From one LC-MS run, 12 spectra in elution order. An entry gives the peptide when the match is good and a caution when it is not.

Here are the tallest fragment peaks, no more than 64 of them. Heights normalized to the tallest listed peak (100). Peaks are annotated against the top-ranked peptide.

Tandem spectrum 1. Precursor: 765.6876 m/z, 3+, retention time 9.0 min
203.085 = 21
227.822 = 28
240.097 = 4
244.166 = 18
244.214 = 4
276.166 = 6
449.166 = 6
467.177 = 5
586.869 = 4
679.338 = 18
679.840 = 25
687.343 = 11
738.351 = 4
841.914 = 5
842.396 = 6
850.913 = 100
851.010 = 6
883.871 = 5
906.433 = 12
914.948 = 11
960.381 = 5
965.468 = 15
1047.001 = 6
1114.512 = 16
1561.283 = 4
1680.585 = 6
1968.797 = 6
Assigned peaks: 276.166: y2 +TR; 687.343: y11^2; 850.913: y14^2 +PTE; 914.948: y15^2 +Q; 965.468: y16^2 +T; 1047.001: y17^2 +Y; 467.177: b4; 841.914: y14-18^2; 842.396: y14-17^2; 906.433: y15-17^2; 449.166: b4-18
Leading candidate: SDYTQPTEEQIERANQETR - 90%
Calculated monoisotopic mass: 2294.0411 Da; Error: -0.1 ppm; Measured neutral mass: 2294.041 Da; Order taken from the database: S1-D2, P6-E8, E9-E17, T18-R19

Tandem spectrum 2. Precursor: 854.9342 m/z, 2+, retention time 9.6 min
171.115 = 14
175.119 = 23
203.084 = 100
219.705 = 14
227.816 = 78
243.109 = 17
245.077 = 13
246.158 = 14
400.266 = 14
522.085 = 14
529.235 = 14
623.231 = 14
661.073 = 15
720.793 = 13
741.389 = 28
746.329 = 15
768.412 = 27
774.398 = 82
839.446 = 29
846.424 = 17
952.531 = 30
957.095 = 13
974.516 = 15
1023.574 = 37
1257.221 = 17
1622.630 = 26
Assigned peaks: 175.119: y1 +R; 246.158: y2 +A; 768.412: y7; 839.446: y8 +A; 952.531: y9 +L; 1023.574: y10 +A; 846.424: precursor-17^2
Leading candidate: EAQDELALASHQGLAR - 90%
Calculated monoisotopic mass: 1707.8540 Da; Error: -0.1 ppm; Measured neutral mass: 1707.854 Da; Order taken from the database: E1-L6, S10-L14

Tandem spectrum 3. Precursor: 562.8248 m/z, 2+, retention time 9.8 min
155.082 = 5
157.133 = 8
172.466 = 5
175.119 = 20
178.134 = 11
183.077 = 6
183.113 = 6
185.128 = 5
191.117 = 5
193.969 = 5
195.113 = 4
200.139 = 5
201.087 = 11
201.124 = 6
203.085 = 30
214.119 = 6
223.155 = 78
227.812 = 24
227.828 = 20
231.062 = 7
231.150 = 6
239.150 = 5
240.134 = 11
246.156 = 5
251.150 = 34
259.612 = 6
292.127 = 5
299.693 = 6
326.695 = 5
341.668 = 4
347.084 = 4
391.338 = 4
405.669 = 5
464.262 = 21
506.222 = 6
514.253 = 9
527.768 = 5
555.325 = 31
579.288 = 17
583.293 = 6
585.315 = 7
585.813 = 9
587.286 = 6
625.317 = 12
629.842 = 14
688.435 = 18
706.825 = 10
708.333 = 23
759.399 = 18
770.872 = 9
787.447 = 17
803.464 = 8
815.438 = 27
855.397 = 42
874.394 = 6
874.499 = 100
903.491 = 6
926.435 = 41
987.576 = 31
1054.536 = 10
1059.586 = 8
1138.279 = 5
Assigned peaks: 175.119: y1 +R; 688.435: y6; 803.464: y7 +D; 874.499: y8 +A; 987.576: y9 +I; 251.150: b2 +HI; 223.155: a2
Leading candidate: HIADVTLLSR - 99%
Calculated monoisotopic mass: 1123.6350 Da; Error: +0.1 ppm; Measured neutral mass: 1123.635 Da; Order taken from the database: V5-S9

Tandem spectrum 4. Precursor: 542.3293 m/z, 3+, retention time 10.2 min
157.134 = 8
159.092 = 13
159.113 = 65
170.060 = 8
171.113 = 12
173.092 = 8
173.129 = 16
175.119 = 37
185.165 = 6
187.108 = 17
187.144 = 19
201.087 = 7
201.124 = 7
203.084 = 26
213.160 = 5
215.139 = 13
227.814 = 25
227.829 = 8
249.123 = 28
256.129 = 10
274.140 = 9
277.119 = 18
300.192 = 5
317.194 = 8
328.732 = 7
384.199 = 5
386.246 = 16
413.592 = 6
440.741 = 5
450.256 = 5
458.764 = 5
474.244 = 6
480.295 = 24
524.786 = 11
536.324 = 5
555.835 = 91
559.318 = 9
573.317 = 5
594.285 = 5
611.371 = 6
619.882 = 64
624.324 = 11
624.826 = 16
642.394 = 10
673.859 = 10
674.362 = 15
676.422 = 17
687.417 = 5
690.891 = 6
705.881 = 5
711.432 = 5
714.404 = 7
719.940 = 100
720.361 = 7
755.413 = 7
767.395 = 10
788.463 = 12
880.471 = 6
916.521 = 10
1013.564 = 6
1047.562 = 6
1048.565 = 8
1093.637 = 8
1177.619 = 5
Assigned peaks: 175.119: y1 +R; 328.732: y5^2; 386.246: y6^2 +D; 555.835: y9^2 +PLE; 619.882: y10^2 +K; 676.422: y11^2 +I; 719.940: y12^2 +S; 480.295: y12^3; 187.108: b2 +SV; 274.140: b3 +S; 1093.637: y9-17; 611.371: y10-17^2; 711.432: y12-17^2; 256.129: b3-18; 159.113: a2; 536.324: precursor-18^3; 173.129: internal-SI-28; 185.165: internal-IV-28; 201.124: internal-SI; 213.160: internal-IV; 300.192: internal-VSI
Leading candidate: SVSIKPLEDRIVIR - 99%
Calculated monoisotopic mass: 1623.9672 Da; Error: -0.7 ppm; Measured neutral mass: 1623.966 Da; Order taken from the database: S1-V2, P6-E8, R10-I13

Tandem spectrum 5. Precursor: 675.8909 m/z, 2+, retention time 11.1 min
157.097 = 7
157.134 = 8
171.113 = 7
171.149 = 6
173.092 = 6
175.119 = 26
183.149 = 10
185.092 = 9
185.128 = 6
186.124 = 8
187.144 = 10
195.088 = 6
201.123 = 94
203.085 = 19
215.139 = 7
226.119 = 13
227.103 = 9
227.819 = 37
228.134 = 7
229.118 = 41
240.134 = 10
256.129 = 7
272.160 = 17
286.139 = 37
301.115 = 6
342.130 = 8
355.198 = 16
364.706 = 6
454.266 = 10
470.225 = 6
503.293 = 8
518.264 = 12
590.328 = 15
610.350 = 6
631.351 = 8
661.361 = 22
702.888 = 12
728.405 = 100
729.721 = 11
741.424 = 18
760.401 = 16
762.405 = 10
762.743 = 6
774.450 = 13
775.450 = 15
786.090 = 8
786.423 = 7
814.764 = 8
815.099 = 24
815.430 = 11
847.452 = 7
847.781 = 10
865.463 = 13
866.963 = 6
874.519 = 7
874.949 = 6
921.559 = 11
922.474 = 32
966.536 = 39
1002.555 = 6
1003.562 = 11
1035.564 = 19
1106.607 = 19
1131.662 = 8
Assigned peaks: 175.119: y1 +R; 741.424: y6; 966.536: y8 +PQ; 215.139: b2 +TL; 272.160: b3 +G; 610.350: b6 +LPQ; 187.144: a2
Leading candidate: TLGLPQPVELQR - 90%
Calculated monoisotopic mass: 1349.7667 Da; Error: +0.4 ppm; Measured neutral mass: 1349.767 Da; Order taken from the database: T1-L2, P5-Q6, P7-Q11
Looks chimeric with: DLGIDPEKVNVNGGAIALGHPIGASGAR, charge 4, m/z 675.36; its peaks: 229.118: b2; 286.139: b3; 518.264: y6; 631.351: y7; 728.405: y8; 865.463: y9; 1035.564: y11; 1106.607: y12

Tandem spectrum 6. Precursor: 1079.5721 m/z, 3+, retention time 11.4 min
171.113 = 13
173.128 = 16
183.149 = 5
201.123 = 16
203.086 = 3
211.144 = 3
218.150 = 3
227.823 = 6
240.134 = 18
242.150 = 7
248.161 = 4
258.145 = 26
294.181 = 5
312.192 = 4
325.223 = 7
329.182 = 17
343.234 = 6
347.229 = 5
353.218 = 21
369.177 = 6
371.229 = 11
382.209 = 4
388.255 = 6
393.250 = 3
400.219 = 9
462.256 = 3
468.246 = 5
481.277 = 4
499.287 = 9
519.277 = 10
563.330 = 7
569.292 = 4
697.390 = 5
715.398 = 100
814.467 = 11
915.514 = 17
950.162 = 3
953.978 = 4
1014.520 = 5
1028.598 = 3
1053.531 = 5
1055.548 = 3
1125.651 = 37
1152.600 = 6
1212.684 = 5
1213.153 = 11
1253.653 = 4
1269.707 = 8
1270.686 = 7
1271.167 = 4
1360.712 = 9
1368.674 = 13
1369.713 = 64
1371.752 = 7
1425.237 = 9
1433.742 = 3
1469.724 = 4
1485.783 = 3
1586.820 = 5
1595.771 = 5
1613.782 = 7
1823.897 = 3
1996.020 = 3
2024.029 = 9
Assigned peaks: 248.161: y2 +TK; 347.229: y3 +V; 462.256: y4 +D; 519.277: y5 +G; 715.398: y7 +PV; 814.467: y8 +V; 915.514: y9 +T; 1028.598: y10 +I; 1125.651: y11 +P; 563.330: y11^2; 1212.684: y12 +S; 1269.707: y13 +G; 1485.783: y15 +DT; 1586.820: y16 +T; 1213.153: y24^2; 1369.713: y27^2 +PTD; 1433.742: y28^2 +Q; 171.113: b2 +AV; 258.145: b3 +S; 371.229: b4 +L; 499.287: b5 +Q; 697.390: b7 +PT; 1360.712: y27-18^2; 1425.237: y28-17^2; 240.134: b3-18; 353.218: b4-18; 481.277: b5-18; 1152.600: b23-18^2; 343.234: a4; 173.128: internal-SL-28; 183.149: internal-PI-28; 201.123: internal-SL; 211.144: internal-PI; 242.150: internal-LQ; 294.181: internal-PIT-18; 312.192: internal-PIT; 329.182: internal-SLQ; 369.177: internal-PVGD; 468.246: internal-PVGDV; 569.292: internal-PVGDVT
Leading candidate: AVSLQPTDGLVRGQEVTDTGSPITVPVGDVTK - 99%
Calculated monoisotopic mass: 3235.6936 Da; Error: +0.3 ppm; Measured neutral mass: 3235.694 Da; Order taken from the database: A1-V2, P6-T7, G9-V16, D18-T19, P26-V27, T31-K32

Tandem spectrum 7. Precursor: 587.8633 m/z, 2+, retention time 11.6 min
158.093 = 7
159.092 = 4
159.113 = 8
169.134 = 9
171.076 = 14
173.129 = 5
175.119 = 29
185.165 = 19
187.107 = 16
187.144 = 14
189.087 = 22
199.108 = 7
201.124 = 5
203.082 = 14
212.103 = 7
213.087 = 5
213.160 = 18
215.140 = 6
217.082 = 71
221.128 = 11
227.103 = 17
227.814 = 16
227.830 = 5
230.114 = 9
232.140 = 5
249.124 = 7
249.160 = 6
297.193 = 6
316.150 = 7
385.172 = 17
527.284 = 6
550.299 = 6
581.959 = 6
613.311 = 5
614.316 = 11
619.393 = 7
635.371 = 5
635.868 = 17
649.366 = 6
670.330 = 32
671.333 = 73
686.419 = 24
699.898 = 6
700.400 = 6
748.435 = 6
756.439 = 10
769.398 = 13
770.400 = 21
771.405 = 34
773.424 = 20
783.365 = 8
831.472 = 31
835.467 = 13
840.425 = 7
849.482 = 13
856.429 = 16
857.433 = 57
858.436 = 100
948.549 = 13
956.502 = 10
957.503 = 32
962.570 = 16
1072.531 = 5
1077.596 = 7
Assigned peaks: 175.119: y1 +R; 686.419: y6; 849.482: y7 +Y; 962.570: y8 +I; 213.160: b2 +LV; 158.093: y1-17; 831.472: y7-18; 185.165: a2
Leading candidate: LVIYPVTTLR - 90%
Calculated monoisotopic mass: 1173.7121 Da; Error: -0.1 ppm; Measured neutral mass: 1173.712 Da; Order taken from the database: L1-V2, P5-L9
Looks chimeric with: TDVSVGSFFGR, charge 2, m/z 586.29; its peaks: 217.082: b2; 232.140: y2; 316.150: b3; 613.311: y5; 670.330: y6; 769.398: y7; 856.429: y8

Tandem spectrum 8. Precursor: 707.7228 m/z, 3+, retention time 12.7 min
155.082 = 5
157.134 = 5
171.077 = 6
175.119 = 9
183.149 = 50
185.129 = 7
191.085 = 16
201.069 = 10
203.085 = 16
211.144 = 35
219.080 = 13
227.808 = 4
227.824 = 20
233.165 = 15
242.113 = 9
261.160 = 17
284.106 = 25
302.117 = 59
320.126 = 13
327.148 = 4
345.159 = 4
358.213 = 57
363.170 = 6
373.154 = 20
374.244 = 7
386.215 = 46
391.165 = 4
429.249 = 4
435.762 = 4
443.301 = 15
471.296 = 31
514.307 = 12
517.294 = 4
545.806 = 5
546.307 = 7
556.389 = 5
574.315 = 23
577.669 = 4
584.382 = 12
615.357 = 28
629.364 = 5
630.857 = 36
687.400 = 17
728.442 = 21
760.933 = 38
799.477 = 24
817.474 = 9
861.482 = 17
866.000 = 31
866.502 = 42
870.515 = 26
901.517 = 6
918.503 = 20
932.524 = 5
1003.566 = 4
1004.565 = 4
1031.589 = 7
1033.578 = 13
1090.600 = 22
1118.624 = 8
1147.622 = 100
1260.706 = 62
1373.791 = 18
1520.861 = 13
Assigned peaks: 175.119: y1 +R; 386.215: y4 +PGG; 514.307: y5 +K; 615.357: y6 +T; 728.442: y7 +L; 799.477: y8 +A; 870.515: y9 +A; 435.762: y9^2; 1033.578: y10 +Y; 517.294: y10^2; 1090.600: y11 +G; 545.806: y11^2; 1147.622: y12 +G; 574.315: y12^2; 1260.706: y13 +L; 630.857: y13^2; 1373.791: y14 +I; 687.400: y14^2; 1520.861: y15 +F; 760.933: y15^2; 817.474: y16^2 +I; 866.000: y17^2 +P; 901.517: y18^2 +A; 219.080: b2 +MS; 320.126: b3 +T; 391.165: b4 +A; 201.069: b2-18; 302.117: b3-18; 373.154: b4-18; 191.085: a2; 363.170: a4; 155.082: internal-PG; 183.149: internal-PI-28; 211.144: internal-PI; 233.165: internal-IF-28; 261.160: internal-IF; 358.213: internal-PIF; 374.244: internal-IFI; 429.249: internal-APIF; 471.296: internal-PIFI; 584.382: internal-PIFIL; 866.502: y17^2+i
Leading candidate: MSTAPIFILGGYAALTKPGGR - 99%
Calculated monoisotopic mass: 2120.1452 Da; Error: +0.6 ppm; Measured neutral mass: 2120.147 Da; Order taken from the database: M1-S2, P18-G20
Looks chimeric with: ALLSLGPEALIYR, charge 2, m/z 708.42; its peaks: 185.129: b2; 861.482: y7; 918.503: y8; 1031.589: y9; 1118.624: y10

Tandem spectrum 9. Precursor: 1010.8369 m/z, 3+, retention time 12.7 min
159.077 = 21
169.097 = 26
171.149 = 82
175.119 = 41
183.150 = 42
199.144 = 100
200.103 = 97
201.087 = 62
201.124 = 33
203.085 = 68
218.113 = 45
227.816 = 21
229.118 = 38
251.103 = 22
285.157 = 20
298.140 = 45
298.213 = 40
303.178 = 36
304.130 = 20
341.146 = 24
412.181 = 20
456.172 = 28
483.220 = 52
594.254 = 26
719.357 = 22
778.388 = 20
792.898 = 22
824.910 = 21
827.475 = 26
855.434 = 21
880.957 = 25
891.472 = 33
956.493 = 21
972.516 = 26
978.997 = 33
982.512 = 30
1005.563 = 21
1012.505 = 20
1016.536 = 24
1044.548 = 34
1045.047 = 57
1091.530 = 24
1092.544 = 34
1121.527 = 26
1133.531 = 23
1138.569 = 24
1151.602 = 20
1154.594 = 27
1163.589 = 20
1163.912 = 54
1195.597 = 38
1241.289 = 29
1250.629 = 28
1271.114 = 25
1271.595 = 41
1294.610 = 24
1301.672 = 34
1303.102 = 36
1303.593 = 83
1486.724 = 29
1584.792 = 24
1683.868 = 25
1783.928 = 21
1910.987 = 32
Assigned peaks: 218.113: y2 +QA; 1250.629: y24^2; 1584.792: b16; 792.898: b16^2; 1683.868: b17 +V; 1910.987: b19 +VQ; 200.103: y2-18; 201.087: y2-17; 1012.505: y20-17^2
Leading candidate: GSGESIQLAFHGPGFVVVQPAENAVYSAQA - 60% or something unlisted - 40%
Measured neutral mass: 3029.489 Da

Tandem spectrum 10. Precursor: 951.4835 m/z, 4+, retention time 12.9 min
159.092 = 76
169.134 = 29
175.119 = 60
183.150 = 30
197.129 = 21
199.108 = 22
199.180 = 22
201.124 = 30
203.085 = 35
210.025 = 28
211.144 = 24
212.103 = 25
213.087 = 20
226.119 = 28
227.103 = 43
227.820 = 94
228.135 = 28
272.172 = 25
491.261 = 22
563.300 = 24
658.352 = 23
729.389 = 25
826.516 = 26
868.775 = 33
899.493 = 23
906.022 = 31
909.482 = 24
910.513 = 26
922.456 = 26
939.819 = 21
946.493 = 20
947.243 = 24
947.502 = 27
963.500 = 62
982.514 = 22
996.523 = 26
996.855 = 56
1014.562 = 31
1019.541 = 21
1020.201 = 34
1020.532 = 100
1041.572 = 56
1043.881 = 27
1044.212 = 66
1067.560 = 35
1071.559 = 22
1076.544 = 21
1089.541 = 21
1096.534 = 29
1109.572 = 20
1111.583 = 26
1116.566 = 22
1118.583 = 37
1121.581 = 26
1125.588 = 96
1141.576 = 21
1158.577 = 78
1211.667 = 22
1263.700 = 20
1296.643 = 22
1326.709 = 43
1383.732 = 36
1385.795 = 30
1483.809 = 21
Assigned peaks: 175.119: y1 +R; 272.172: y2 +P; 658.352: y6; 729.389: y7 +A; 899.493: y9 +VA; 1125.588: y11 +PE; 563.300: y11^2; 228.135: b2 +NL; 1211.667: b12; 1326.709: b13 +D; 491.261: b10-18^2
Leading candidate: NLGRGEATVTVIDPNPYMTYQPFLPEVAAGSIEPR - 90%
Calculated monoisotopic mass: 3801.9036 Da; Error: +0.3 ppm; Measured neutral mass: 3801.905 Da; Order taken from the database: N1-L2, G3-I12, P14-L24, P25-E26, V27-A28, G30-E33

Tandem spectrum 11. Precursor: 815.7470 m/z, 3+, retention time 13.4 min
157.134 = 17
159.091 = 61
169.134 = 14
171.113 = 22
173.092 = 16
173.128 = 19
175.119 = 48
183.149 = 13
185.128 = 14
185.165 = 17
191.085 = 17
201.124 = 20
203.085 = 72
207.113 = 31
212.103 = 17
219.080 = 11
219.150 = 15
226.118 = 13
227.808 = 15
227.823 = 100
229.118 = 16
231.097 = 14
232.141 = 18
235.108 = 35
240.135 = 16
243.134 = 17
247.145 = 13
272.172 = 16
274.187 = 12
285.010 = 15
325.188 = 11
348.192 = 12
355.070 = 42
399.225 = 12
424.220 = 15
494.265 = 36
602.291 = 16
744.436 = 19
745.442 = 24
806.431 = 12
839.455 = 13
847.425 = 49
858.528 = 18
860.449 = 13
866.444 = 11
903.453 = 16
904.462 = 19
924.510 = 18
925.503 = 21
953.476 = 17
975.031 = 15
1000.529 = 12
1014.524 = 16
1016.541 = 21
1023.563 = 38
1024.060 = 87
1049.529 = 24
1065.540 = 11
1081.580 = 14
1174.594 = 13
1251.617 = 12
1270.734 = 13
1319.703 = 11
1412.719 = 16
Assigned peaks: 494.265: y4; 847.425: y8; 424.220: y8^2; 1049.529: y18^2; 235.108: b2 +SF; 348.192: b3 +L; 1412.719: b12; 207.113: a2; 159.091: immonium W
Leading candidate: SFLAFELDRYLGWPGQAPSYK - 90%
Calculated monoisotopic mass: 2444.2165 Da; Error: +1.1 ppm; Measured neutral mass: 2444.219 Da; Order taken from the database: S1-F2, A4-G12, P14-A17, P18-K21

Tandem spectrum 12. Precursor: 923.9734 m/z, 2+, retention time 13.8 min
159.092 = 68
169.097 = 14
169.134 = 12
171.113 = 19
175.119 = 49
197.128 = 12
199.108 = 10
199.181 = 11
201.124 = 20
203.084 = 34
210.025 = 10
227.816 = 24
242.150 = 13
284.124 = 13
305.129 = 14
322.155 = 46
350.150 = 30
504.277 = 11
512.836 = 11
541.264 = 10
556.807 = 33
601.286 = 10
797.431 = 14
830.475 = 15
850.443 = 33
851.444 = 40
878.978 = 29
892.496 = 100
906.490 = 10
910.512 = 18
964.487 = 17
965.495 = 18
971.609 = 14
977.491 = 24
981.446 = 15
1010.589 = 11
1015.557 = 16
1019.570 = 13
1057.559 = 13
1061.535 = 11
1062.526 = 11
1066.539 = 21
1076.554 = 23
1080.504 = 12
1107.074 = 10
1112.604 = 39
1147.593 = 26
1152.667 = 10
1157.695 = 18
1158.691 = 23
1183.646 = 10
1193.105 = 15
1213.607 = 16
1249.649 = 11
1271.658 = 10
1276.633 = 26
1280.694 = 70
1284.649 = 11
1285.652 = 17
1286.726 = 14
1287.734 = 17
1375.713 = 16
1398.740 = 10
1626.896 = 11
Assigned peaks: 175.119: y1 +R; 977.491: y9; 1076.554: y10 +V; 1147.593: y11 +A; 1276.633: y12 +E; 1375.713: y13 +V; 171.113: b2 +GI
Leading candidate: GIETAVEAVSEELGSISR - 90%
Calculated monoisotopic mass: 1845.9320 Da; Error: +0.1 ppm; Measured neutral mass: 1845.932 Da; Order taken from the database: G1-I2, E3-A5, S10-S17

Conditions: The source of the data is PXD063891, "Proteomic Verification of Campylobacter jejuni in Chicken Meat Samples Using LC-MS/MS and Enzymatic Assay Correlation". Protease: trypsin. Which instrument? Orbitrap Exploris 240.